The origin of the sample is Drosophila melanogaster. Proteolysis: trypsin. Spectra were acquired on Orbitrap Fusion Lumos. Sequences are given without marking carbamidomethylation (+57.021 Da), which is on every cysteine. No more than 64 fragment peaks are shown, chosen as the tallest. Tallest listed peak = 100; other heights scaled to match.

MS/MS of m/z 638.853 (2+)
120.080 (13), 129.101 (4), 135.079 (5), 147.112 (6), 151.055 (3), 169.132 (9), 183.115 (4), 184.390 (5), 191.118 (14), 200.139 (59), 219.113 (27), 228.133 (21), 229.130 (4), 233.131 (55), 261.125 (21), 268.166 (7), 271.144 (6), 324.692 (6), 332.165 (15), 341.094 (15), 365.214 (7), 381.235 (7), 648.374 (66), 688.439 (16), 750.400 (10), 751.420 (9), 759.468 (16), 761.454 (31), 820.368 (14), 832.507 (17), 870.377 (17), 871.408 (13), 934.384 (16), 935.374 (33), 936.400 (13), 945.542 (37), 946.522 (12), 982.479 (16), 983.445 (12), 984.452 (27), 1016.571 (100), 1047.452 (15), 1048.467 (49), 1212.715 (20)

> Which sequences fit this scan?
M[Oxidation]IAGEAPLLFAK (confidence 99%)

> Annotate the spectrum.
147.112 y1; 365.214 y3; 688.439 y6; 759.468 y7; 945.542 y9; 1016.571 y10; 261.125 b2; 332.165 b3; 129.101 y1-H2O; 200.139 y2-H2O; 268.166 b3-CH4SO; 233.131 a2; 120.080 imm(F)

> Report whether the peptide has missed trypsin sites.
Missed cleavages: none.

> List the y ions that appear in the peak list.
y1, y3, y6, y7, y9 and y10.

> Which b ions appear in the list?
b2 and b3.